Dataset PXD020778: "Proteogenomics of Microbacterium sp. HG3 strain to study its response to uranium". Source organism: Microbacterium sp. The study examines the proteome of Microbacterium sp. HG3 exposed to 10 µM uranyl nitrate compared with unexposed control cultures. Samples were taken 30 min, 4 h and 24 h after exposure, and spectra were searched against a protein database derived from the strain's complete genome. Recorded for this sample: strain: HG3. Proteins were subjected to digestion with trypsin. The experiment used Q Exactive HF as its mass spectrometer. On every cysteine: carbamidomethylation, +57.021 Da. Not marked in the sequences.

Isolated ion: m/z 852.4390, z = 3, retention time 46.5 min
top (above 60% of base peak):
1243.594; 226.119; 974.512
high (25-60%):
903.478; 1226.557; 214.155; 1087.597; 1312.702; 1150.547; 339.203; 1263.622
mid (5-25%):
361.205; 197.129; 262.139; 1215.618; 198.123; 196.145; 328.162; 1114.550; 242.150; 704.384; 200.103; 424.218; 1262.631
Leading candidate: QISAEREATGAEPQIAAQTEIVDK - 90%
Mods: none | Formula: C107H179N31O41 | Monoisotopic mass: 2554.2875 Da | Share of listed intensity explained: 81% | Backbone bonds with an ion: 9 of 23 | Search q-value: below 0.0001
Marked peaks:
b12: 1243.59
internal PQ: 226.12
y9: 974.51
y8: 903.48
b12-NH3: 1226.56
a2: 214.16
y10: 1087.60
y12: 1312.70
internal PQI: 339.20
y3: 361.21
y2: 262.14
internal PQ-CO: 198.12
b11: 1114.55
b2: 242.15
y6: 704.38
internal AQ: 200.10